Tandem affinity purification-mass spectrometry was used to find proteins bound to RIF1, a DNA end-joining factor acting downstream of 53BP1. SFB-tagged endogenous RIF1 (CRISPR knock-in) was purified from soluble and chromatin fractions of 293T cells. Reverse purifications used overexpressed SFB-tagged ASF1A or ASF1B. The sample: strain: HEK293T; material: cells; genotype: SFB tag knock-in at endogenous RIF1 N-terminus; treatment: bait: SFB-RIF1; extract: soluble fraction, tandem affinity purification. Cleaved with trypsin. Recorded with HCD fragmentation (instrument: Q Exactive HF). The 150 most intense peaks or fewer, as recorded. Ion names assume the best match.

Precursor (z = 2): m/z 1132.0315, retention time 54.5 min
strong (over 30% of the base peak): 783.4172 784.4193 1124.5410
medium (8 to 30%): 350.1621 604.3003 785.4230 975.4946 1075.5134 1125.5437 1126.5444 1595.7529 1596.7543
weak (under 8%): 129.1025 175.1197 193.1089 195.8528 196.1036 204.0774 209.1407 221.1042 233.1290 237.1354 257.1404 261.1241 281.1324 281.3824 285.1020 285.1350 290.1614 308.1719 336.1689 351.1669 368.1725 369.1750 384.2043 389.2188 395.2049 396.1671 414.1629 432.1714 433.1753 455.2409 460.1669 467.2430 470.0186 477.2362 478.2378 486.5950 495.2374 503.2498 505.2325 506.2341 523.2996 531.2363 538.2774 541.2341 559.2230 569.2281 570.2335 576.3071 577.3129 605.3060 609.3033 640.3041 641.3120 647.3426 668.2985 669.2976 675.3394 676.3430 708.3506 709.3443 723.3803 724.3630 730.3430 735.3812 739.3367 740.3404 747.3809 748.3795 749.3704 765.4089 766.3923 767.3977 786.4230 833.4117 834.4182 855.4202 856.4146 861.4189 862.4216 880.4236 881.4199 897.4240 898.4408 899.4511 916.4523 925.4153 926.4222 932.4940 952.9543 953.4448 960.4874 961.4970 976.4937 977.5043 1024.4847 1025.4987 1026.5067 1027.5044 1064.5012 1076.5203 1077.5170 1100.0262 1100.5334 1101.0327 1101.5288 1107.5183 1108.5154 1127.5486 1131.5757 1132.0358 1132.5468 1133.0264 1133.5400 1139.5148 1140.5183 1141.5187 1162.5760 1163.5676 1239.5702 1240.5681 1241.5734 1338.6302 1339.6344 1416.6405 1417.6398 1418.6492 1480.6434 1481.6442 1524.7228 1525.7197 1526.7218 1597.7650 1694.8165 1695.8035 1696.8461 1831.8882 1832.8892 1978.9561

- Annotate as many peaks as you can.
  175.1197 [y1 +R] | 395.2049 [y3 +GY] | 523.2996 [y4 +K] | 783.4172 [y6 +PY] | 898.4408 [y7 +D] | 1124.5410 [y9 +PE] | 1239.5702 [y10 +D] | 1338.6302 [y11 +V] | 1524.7228 [y12 +W] | 1595.7529 [y13 +A] | 1694.8165 [y14 +V] | 1831.8882 [y15 +H] | 916.4523 [y15++] | 1978.9561 [y16 +F] | 285.1020 [b2 +HM(ox)] | 432.1714 [b3 +F] | 569.2281 [b4 +H] | 668.2985 [b5 +V] | 739.3367 [b6 +A] | 925.4153 [b7 +W] | 1024.4847 [b8 +V] | 1139.5148 [b9 +D] | 1480.6434 [b12 +PED] | 766.3923 [y6-NH3] | 880.4236 [y7-H2O] | 881.4199 [y7-NH3] | 1107.5183 [y9-NH3] | 221.1042 [b2-CH4SO] | 368.1725 [b3-CH4SO] | 414.1629 [b3-H2O] | 505.2325 [b4-CH4SO] | 604.3003 [b5-CH4SO] | 675.3394 [b6-CH4SO] | 861.4189 [b7-CH4SO] | 960.4874 [b8-CH4SO] | 1075.5134 [b9-CH4SO] | 1416.6405 [b12-CH4SO] | 541.2341 [a4] | 640.3041 [a5] | 897.4240 [a7] | 1100.0262 [precursor-CH4SO++] | 209.1407 [internal HV-CO] | 233.1290 [internal PY-CO] | 237.1354 [internal HV] | 257.1404 [internal FH-CO] | 261.1241 [internal PY] | 285.1350 [internal FH] | 308.1719 [internal HVA] | 384.2043 [internal FHV] | 389.2188 [internal PYK] | 455.2409 [internal FHVA] | 531.2363 [internal M(ox)FHV] | 609.3033 [internal PYKGY] | 730.3430 [internal PEDPYK] | 369.1750 [b3-CH4SO 13C] | 433.1753 [b3 13C] | 506.2341 [b4-CH4SO 13C] | 570.2335 [b4 13C] | 605.3060 [b5-CH4SO 13C] | 641.3120 [a5 13C] | 669.2976 [b5 13C] | 676.3430 [b6-CH4SO 13C] | 740.3404 [b6 13C] | 767.3977 [y6-NH3 13C] | 784.4193 [y6 13C] | 785.4230 [y6 13C2] | 786.4230 [y6 13C3] | 862.4216 [b7-CH4SO 13C] | 899.4511 [y7 13C] | 926.4222 [b7 13C] | 961.4970 [b8-CH4SO 13C] | 1076.5203 [b9-CH4SO 13C] | 1077.5170 [b9-CH4SO 13C2] | 1100.5334 [precursor-CH4SO++ 13C] | 1101.0327 [precursor-CH4SO++ 13C2] | 1101.5288 [precursor-CH4SO++ 13C3] | 1108.5154 [y9-NH3 13C] | 1125.5437 [y9 13C] | 1126.5444 [y9 13C2] | 1127.5486 [y9 13C3] | 1140.5183 [b9 13C] | 1141.5187 [b9 13C2] | 1240.5681 [y10 13C] | 1241.5734 [y10 13C2] | 1339.6344 [y11 13C] | 1417.6398 [b12-CH4SO 13C] | 1418.6492 [b12-CH4SO 13C2] | 1481.6442 [b12 13C] | 1525.7197 [y12 13C] | 1526.7218 [y12 13C2] | 1596.7543 [y13 13C] | 1597.7650 [y13 13C2] | 1832.8892 [y15 13C]

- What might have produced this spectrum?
  HM(ox)FHVAWVDPEDPYKGYR
Reliability: 0.99

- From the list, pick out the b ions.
  b2, b3, b4, b5, b6, b7, b8, b9 and b12.

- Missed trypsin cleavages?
  Cleavage was missed after K15, for a total of 1.

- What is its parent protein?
  Acetyl-CoA carboxylase 1 (ACACA, Q13085), residues 1732 to 1749.